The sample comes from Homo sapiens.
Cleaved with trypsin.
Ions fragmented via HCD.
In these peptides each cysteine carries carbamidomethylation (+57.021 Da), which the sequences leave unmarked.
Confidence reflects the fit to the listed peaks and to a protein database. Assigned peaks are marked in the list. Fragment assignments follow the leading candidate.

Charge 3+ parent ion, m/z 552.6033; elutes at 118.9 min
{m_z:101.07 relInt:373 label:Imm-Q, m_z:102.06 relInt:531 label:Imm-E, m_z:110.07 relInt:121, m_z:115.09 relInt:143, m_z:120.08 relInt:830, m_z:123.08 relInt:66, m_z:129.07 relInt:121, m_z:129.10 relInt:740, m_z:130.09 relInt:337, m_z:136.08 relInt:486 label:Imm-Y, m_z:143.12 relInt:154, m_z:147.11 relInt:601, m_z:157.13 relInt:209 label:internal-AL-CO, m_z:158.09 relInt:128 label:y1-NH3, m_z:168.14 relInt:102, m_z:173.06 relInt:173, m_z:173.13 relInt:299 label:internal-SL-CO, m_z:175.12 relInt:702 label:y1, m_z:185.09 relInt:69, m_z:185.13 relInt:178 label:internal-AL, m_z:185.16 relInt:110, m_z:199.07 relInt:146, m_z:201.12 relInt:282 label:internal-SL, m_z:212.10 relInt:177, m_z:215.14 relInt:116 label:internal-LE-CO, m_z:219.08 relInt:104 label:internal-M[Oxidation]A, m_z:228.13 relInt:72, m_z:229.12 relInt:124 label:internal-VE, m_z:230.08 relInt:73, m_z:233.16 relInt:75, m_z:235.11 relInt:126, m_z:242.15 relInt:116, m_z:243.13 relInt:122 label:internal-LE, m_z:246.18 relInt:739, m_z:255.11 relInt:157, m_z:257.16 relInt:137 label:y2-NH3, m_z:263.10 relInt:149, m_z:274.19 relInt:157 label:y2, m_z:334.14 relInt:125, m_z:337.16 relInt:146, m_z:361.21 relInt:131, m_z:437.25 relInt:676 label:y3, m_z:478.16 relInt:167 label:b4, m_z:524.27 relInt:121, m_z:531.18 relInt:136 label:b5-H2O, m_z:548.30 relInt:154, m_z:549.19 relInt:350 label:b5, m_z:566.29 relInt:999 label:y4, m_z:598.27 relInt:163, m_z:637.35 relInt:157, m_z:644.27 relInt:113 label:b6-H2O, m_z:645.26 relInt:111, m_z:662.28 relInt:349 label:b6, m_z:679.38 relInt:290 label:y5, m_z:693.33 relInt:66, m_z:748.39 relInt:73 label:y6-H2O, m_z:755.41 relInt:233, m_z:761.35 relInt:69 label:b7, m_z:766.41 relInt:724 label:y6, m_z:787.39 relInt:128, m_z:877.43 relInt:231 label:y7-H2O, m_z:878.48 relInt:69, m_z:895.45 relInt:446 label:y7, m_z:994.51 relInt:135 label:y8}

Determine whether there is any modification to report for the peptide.
Yes, it is modified: oxidation on M4.

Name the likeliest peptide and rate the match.
DSQM[Oxidation]ALVESLEYVR
Conf.: high
Runners-up: none in contention

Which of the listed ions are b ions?
b4, b5, b6 and b7.

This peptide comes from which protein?
Midasin (MDN1, Q9NU22), residues 4454 to 4467.